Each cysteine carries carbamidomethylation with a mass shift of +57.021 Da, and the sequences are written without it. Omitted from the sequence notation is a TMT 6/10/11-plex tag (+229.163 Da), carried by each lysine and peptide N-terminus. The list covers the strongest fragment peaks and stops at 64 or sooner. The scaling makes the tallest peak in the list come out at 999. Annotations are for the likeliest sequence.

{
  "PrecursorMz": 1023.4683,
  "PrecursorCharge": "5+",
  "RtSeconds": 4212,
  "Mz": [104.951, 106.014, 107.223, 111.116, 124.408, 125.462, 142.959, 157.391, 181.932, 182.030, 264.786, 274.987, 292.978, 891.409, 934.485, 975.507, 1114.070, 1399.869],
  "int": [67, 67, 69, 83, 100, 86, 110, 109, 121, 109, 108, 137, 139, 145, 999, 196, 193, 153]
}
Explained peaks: b6 = 891.409, y13(2+) = 934.485, y14-17(2+) = 975.507, y16(2+) = 1114.070
Possible peptides:
- IGDTCDNNQDIDEDGHQNNLDNCPYVPNANQADHDKDGK (prob. 0.60)
Observed mass: 5112.305 Da

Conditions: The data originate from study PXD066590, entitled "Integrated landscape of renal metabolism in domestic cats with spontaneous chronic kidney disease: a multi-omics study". Sample origin: Felis catus. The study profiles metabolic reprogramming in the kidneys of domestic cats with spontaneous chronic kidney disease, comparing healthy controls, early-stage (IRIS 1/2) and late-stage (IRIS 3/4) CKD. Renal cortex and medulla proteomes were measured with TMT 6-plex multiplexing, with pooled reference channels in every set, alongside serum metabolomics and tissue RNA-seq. Sample conditions: material: kidney cortex. The enzyme used for digestion was trypsin. Run on Orbitrap Fusion Lumos.